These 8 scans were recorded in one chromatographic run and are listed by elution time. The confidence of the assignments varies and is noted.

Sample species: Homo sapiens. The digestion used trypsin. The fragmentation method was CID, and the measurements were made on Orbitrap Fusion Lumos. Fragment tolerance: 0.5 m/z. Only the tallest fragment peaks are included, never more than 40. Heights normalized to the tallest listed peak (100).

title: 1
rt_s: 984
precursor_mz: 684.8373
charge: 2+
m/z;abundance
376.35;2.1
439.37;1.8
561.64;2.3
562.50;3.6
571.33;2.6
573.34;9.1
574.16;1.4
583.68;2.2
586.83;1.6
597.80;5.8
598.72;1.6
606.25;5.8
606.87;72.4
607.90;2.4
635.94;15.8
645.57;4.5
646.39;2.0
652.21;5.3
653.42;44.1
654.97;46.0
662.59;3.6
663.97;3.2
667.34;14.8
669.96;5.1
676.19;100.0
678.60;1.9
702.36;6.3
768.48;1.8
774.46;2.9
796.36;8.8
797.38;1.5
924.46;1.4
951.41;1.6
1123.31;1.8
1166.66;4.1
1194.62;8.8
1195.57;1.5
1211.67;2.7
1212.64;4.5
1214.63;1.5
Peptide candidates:
1. [TMT6plex]-QSAEEQAQAR and a sodium ion in place of a proton (+21.982 Da), position not fixed by the fragments [90%]
Observed mass: 1367.660 Da
Peak identities: y5 (573.34); y6 +E (702.36); b4 (667.34); b5 +E (796.36); b9 (1194.62); a9 (1166.66); p-H2O^2+ (676.19); y5 iso1 (574.16); b5 iso1 (797.38); b9 iso1 (1195.57)

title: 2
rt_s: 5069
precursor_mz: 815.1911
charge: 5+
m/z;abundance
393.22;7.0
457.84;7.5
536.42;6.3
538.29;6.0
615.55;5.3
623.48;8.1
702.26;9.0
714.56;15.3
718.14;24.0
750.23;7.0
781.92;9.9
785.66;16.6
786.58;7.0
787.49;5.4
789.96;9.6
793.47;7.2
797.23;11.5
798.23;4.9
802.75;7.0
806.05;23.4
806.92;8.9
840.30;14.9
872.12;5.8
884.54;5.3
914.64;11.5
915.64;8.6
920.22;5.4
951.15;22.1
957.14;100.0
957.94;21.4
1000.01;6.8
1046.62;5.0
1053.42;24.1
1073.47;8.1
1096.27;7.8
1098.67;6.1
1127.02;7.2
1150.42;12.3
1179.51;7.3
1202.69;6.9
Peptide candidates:
1. [TMT6plex]-GTLGGVAEC[Carbamidomethyl]QPGTGQC[Carbamidomethyl]FC[Carbamidomethyl]K[TMT6plex]PHVC[Carbamidomethyl]GQAC[Carbamidomethyl]ASC[Carbamidomethyl]K[TMT6plex] selected as M+2 [90%]
Modified residues: a TMT 6/10/11-plex tag on the N-terminus, carbamidomethylation on C9, carbamidomethylation on C16, carbamidomethylation on C18, a TMT 6/10/11-plex tag on K19, carbamidomethylation on C23, carbamidomethylation on C27, carbamidomethylation on C30 and a TMT 6/10/11-plex tag on K31 | Bond coverage: 7 of 30 | Observed mass: 4070.919 Da (M+2 peak) | Stretches of unproven order: G1-G5, C9-Q10, P11-A28, C30-K31
Peak identities: y2 +C[Carbamidomethyl]K[TMT6plex] (536.42); y3 +S (623.48); y21^3+ (957.14); b5 (615.55); b6 +V (714.56); b7 +A (785.66); b8 +E (914.64); b10 +C[Carbamidomethyl]Q (1202.69); b7 iso1 (786.58); b8 iso1 (915.64)

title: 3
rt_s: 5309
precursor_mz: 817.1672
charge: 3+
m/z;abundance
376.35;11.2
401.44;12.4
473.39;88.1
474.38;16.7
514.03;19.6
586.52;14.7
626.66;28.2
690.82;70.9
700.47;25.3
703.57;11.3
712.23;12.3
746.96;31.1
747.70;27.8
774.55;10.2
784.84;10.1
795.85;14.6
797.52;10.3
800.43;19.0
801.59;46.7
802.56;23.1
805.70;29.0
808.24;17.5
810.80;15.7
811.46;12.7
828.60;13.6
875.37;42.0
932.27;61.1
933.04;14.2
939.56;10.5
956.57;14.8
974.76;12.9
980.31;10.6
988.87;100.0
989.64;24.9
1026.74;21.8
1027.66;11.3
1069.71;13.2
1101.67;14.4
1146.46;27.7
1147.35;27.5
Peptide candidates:
1. [TMT6plex]-TLK[TMT6plex]PQPQQLQQNLPK[TMT6plex] selected as M+1 [98%]
Modified residues: a TMT 6/10/11-plex tag on the N-terminus, a TMT 6/10/11-plex tag on K3 and a TMT 6/10/11-plex tag on K15 | Bond coverage: 10 of 14 | Observed mass: 2448.480 Da (M+1 peak) | Stretches of unproven order: T1-K3, P4-Q5, P6-Q7
Peak identities: y1 +K[TMT6plex] (376.35); y2 +P (473.39); y3 +L (586.52); y4 +N (700.47); y5 +Q (828.60); y6 +Q (956.57); y7 +L (1069.71); y10^2+ +PQQ (712.23); b3 +[TMT6plex]-TLK[TMT6plex] (801.59); b3^2+ (401.44); b5 +PQ (1026.74); b5^2+ (514.03); b7^2+ +PQ (626.66); b8^2+ +Q (690.82); b9^2+ +L (746.96); b11^2+ +QQ (875.37); b12^2+ +N (932.27); b13^2+ +L (988.87); y6-NH3 (939.56); y2 iso1 (474.38); b3 iso1 (802.56); b5 iso1 (1027.66)

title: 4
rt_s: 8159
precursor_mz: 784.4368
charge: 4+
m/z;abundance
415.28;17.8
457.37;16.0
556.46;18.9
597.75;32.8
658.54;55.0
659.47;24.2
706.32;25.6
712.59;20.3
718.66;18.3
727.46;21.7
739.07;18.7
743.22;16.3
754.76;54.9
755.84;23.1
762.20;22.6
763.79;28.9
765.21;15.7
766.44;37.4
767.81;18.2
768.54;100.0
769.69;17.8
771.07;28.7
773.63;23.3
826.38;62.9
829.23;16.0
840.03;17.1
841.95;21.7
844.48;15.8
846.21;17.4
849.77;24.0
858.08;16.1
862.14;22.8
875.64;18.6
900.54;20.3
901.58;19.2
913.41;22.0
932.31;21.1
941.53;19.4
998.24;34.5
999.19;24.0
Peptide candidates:
1. [TMT6plex]-NAFPLGAPTLVTSQATTLSTFQPANK[TMT6plex] selected as M+1 [85%]
Modified residues: a TMT 6/10/11-plex tag on the N-terminus and a TMT 6/10/11-plex tag on K26 | Bond coverage: 6 of 25 | Observed mass: 3133.718 Da (M+1 peak) | Stretches of unproven order: N1-A2, F3-A7, P8-T12, S13-Q14, T16-Q22, P23-K26
Peak identities: y4 (658.54); y12^2+ (754.76); y14^2+ +SQ (862.14); b2 +[TMT6plex]-NA (415.28); b7 (900.54); b15^2+ (849.77); y5-H2O (768.54); b18-H2O^2+ (998.24); y5-H2O iso1 (769.69)

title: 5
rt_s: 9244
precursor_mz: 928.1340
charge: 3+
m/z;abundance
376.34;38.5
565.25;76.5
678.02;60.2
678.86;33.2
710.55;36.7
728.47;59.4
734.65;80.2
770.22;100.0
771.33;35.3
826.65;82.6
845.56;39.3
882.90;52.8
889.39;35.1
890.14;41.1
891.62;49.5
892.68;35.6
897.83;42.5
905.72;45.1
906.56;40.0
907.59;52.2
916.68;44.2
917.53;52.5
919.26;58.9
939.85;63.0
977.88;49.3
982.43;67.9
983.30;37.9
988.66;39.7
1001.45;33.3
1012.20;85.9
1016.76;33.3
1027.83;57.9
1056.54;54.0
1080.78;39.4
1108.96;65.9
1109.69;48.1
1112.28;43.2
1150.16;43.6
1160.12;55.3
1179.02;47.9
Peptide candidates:
1. [TMT6plex]-IIPDQDQLMAIALEC[Carbamidomethyl]IYTC[Carbamidomethyl]ER selected as M+1 [60%]
Observed mass: 2781.380 Da (M+1 peak)
Peak identities: y4 (565.25); y5 +Y (728.47); y7 +C[Carbamidomethyl]I (1001.45); b10^2+ (678.02); b11^2+ +I (734.65); b12^2+ +A (770.22); b13^2+ +L (826.65); b16^2+ +EC[Carbamidomethyl]I (1027.83); b17^2+ +Y (1108.96)

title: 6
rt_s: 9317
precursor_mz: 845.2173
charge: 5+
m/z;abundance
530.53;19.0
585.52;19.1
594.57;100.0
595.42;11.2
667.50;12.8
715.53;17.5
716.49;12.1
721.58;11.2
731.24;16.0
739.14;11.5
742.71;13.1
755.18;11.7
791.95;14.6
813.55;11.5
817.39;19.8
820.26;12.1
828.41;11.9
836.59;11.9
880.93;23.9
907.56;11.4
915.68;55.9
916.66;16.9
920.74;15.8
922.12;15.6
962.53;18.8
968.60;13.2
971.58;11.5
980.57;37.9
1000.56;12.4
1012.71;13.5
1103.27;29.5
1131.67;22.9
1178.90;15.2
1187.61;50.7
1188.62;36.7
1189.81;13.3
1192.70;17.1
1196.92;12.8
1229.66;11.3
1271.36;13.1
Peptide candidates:
1. [TMT6plex]-TLSAISSSTDPTSYDGFGPFMPGFDIIPYNDLPALER selected as M+1 [90%]
Modified residues: a TMT 6/10/11-plex tag on the N-terminus | Bond coverage: 8 of 36 | Observed mass: 4221.050 Da (M+1 peak) | Stretches of unproven order: T1-I5, S6-D10, P11-F17, P19-M21, P22-I27, P28-N30, D31-L32, P33-R37
Peak identities: y5 (585.52); y7 +DL (813.55); y10 +PYN (1187.61); y10^2+ (594.57); y16^2+ (915.68); y19^2+ +PFM (1103.27); b5 (715.53); b10 (1192.70); b17^2+ (980.57); y10 iso1 (1188.62)

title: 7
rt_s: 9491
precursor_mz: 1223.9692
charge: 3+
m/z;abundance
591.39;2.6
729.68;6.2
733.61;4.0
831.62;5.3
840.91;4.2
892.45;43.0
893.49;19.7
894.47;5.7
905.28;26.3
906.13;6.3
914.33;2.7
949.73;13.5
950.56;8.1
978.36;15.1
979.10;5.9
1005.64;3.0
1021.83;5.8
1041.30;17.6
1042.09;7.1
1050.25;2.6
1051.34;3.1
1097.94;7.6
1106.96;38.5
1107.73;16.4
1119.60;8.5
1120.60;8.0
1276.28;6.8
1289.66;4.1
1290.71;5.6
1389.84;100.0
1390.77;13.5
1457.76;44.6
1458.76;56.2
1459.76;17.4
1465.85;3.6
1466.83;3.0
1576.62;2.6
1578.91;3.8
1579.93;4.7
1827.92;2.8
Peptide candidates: unassigned
Observed mass: 3668.886 Da

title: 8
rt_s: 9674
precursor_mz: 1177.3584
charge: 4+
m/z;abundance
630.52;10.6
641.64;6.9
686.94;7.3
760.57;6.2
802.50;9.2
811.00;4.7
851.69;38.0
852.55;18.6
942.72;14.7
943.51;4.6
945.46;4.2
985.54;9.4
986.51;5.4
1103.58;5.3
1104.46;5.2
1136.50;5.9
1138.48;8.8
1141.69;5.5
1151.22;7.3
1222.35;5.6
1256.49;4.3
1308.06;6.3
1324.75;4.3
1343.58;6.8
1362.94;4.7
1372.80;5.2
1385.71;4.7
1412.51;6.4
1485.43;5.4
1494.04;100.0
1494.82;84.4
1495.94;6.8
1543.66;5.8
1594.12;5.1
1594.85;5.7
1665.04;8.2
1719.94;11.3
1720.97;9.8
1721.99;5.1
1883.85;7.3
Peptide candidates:
1. [TMT6plex]-VLTNQSINC[Carbamidomethyl]LFTVPANQAFVYIVPGSQEEDPVGMLLDQLR selected as M+1 [65%]
2. [TMT6plex]-VLTNQSINC[Carbamidomethyl]LFTVPAN[Deamidated]QAFVYIVPGSQEEDPVGMLLDQLR [20%]
Either deamidation, or the instrument picked a heavier isotope.
Observed mass: 4705.404 Da (M+1 peak)
Peak identities (first sequence): y8 (945.46); y10 +PV (1141.69); y11 +D (1256.49); y12 +E (1385.71); y17 (1883.85); y17^2+ (942.72); y27^2+ (1494.04); y29^2+ +TV (1594.12); b7 (985.54); b9^2+ +NC[Carbamidomethyl] (630.52); b10 +L (1372.80); b13 +FTV (1719.94); b7 iso1 (986.51); b13 iso1 (1720.97)